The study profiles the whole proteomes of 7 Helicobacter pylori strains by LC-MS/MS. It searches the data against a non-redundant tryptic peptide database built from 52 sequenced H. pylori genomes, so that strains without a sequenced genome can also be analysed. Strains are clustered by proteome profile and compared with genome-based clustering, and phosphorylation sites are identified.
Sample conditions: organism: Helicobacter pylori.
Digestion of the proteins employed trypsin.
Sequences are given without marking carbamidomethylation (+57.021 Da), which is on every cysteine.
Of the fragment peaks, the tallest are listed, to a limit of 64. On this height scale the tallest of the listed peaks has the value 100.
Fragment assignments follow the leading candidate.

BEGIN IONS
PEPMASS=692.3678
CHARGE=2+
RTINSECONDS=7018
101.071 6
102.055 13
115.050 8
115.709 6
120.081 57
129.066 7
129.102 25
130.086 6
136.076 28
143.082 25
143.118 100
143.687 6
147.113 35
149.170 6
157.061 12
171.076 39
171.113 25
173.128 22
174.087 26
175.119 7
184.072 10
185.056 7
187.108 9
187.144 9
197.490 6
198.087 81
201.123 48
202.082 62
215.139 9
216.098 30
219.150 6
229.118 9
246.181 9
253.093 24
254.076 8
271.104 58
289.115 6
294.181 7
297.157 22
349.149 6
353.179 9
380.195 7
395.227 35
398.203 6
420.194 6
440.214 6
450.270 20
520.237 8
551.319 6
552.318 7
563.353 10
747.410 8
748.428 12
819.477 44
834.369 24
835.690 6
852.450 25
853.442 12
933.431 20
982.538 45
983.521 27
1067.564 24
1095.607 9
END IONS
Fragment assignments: 147.113 [y1], 246.181 [y2], 450.270 [y4], 563.353 [y5], 748.428 [y7], 819.477 [y8], 982.538 [y9], 1095.607 [y10], 202.082 [b2], 289.115 [b3], 129.102 [y1-H2O], 130.086 [y1-NH3], 184.072 [b2-H2O], 185.056 [b2-NH3], 271.104 [b3-H2O], 174.087 [a2], 349.149 [int(YAN)], 120.081 [Imm-F], 136.076 [Imm-Y]
Possible identities: {"NSSLYANALGFVK": "99%"}
PTMs: none | Calculated mass: 1382.7194 Da | Intensity explained: 38% | Bond coverage: 9 of 12 | Order not fixed by the main ion series: N1-S2, N7-A8, G10-F11